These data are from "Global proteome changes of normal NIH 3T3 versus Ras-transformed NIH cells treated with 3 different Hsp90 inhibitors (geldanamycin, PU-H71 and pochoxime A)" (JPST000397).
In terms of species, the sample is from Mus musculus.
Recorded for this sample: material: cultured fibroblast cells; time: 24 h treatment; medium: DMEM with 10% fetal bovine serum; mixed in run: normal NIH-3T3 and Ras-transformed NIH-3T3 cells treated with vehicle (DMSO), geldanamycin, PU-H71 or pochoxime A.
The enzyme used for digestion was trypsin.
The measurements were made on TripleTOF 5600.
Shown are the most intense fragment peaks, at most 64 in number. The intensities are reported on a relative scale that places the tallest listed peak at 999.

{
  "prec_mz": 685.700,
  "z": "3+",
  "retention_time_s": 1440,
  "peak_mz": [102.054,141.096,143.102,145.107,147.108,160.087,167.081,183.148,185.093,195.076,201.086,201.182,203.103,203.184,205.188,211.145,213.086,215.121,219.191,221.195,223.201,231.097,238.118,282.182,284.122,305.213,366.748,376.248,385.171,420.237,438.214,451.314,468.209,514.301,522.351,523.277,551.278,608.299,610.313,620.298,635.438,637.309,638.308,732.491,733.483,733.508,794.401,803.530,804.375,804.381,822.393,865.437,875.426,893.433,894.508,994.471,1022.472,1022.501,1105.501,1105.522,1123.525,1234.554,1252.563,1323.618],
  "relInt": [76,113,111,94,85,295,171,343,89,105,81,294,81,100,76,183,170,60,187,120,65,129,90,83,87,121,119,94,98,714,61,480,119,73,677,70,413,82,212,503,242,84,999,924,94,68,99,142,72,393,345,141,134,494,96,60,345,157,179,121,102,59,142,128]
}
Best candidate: (itraq8)-DMSPSAETEAPLAK(itraq8)
ID confidence: very strong, 99%
Also possible: none in contention
Mods: an iTRAQ 8-plex tag on the N-terminus and an iTRAQ 8-plex tag on K14
Species: Mus musculus
Neutral mass: 2054.078 Da
Order not fixed by the main ion series: P4-S5
Explained peaks:
* 102.054 = imm(E)
* 167.081 = internal-SP-H2O
* 183.148 = internal-PL-CO
* 185.093 = internal-SP
* 201.086 = internal-AE
* 203.103 = internal-ET-CO
* 211.145 = internal-PL
* 213.086 = internal-ET-H2O
* 231.097 = internal-ET
* 282.182 = internal-APL
* 305.213 = whole tag
* 366.748 = y4(2+)
* 385.171 = internal-PSAE
* 420.237 = b1
* 451.314 = y1
* 522.351 = y2
* 523.277 = a2
* 551.278 = b2
* 610.313 = a3
* 620.298 = b3-H2O
* 635.438 = y3
* 638.308 = b3
* 732.491 = y4
* 794.401 = a5
* 803.530 = y5
* 804.381 = b5-H2O
* 822.393 = b5
* 865.437 = a6
* 875.426 = b6-H2O
* 893.433 = b6
* 1022.472 = b7
* 1105.522 = b8-H2O
* 1123.525 = b8
* 1234.554 = b9-H2O
* 1252.563 = b9
* 1323.618 = b10